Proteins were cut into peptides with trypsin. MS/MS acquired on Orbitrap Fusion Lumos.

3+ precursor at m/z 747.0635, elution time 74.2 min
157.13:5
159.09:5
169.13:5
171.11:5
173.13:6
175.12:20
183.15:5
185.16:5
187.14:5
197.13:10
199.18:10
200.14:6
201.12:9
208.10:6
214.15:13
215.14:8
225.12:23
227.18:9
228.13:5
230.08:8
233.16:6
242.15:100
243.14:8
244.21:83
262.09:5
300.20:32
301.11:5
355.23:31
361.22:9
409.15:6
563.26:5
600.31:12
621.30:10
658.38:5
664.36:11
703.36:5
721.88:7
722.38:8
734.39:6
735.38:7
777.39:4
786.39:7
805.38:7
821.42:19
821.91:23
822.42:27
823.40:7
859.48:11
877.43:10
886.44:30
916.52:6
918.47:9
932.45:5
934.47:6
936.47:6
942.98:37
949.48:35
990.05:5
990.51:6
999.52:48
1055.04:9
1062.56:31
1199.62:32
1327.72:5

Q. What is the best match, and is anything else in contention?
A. LQLLEAEDKHIQSLMESVR
Certainty: secure, 99%
Lower-ranked matches: none found

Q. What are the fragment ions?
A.
| m/z | ion |
|---|---|
| 173.13 | internal SL-CO |
| 175.12 | y1+ |
| 199.18 | internal LL-CO |
| 201.12 | internal SL |
| 214.15 | a2+ |
| 215.14 | internal LE-CO |
| 225.12 | b2-NH3+ |
| 227.18 | internal LL |
| 242.15 | b2+ |
| 243.14 | internal LE |
| 355.23 | b3+ |
| 361.22 | y3+ |
| 600.31 | y10++ |
| 621.30 | y5+ |
| 664.36 | y11++ |
| 721.88 | y12++ |
| 722.38 | y12++ M+1 |
| 734.39 | y6+ |
| 777.39 | y13-H2O++ |
| 786.39 | y13++ |
| 821.42 | y7+ |
| 821.91 | y14++ |
| 822.42 | y14++ M+1 |
| 877.43 | y15-H2O++ |
| 886.44 | y15++ |
| 932.45 | y8-NH3+ |
| 934.47 | y16-NH3++ |
| 942.98 | y16++ |
| 949.48 | y8+ |
| 990.51 | y17-H2O++ |
| 999.52 | y17++ |
| 1055.04 | y18-NH3++ |
| 1062.56 | y9+ |
| 1199.62 | y10+ |
| 1327.72 | y11+ |

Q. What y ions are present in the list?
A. y1, y3, y5, y6, y7, y8, y9, y10, y11, y12, y13, y14, y15, y16 and y17.

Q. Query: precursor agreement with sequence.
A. The calculated value is m/z 747.0632, and the resulting error is +0.4 ppm.

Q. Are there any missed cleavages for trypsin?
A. The number of missed sites is 1: after K9.

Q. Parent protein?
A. Vacuolar ATP synthase subunit E, putative (EHI_182550, C4LV36), residues 79 to 97.